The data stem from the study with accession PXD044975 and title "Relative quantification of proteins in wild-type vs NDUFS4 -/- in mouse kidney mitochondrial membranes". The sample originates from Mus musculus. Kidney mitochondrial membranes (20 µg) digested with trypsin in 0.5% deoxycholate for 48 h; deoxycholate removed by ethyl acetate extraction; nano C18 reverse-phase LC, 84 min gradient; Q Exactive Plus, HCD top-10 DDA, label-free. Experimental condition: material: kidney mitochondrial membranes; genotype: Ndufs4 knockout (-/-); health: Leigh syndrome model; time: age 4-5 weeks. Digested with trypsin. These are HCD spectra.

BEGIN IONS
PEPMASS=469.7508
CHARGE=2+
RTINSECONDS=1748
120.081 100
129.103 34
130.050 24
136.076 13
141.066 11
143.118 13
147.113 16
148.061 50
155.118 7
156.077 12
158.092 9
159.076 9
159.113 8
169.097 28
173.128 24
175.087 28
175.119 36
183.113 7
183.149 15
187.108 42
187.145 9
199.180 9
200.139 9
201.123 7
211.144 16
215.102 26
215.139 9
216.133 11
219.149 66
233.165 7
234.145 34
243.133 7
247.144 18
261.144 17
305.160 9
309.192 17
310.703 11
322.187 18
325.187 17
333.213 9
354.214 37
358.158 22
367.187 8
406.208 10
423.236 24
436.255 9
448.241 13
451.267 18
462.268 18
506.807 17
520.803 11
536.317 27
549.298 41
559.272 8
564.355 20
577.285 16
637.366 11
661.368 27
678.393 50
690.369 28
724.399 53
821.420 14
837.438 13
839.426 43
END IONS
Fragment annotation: 120.081 F immonium; 724.399 y6; 839.426 y7; 187.108 a2; 175.119 y1; 536.317 y4; 215.102 b2; 423.236 y3; 322.187 y2; 821.420 y7-18; 637.366 y5; 406.208 y3-17; 158.092 y1-17; 305.160 y2-17
Possible peptides:
#1 VDSTLTFR | 0.99
Mods: none
Molecular formula: C41H67N11O14
Calculated mass: 937.4869 Da
Explained intensity: 31%
Protein's organism: Mus musculus
Cleavage: one end was not made by the enzyme